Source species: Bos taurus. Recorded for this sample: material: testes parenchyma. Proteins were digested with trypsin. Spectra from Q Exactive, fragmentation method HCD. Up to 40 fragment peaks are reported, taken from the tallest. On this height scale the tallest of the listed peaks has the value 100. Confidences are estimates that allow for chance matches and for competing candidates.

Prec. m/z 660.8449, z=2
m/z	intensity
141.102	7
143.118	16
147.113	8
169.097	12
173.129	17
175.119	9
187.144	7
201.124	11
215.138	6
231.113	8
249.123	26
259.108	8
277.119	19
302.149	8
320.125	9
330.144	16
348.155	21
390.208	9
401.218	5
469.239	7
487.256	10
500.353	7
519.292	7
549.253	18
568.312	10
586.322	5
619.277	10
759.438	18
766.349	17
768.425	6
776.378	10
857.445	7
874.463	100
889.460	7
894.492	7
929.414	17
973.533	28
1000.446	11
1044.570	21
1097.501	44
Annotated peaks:
- 175.119: y1
- 249.123: a2
- 259.108: b2-18
- 277.119: b2
- 330.144: b3-18
- 348.155: b3
- 500.353: y4
- 619.277: b6
- 759.438: y7
- 857.445: y8-17
- 874.463: y8
- 973.533: y9
- 1044.570: y10
Top candidate: EFAVN(+0.98)GSDLLVR - confident
PTMs: deamidation on N5; Molecular formula: C58H93N15O20; Mass error: +2.4 ppm; Explained intensity: 49%; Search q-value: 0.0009; Measured neutral mass: 1319.675 Da; Stretches of unproven order: E1-F2, S7-D8, L9-V11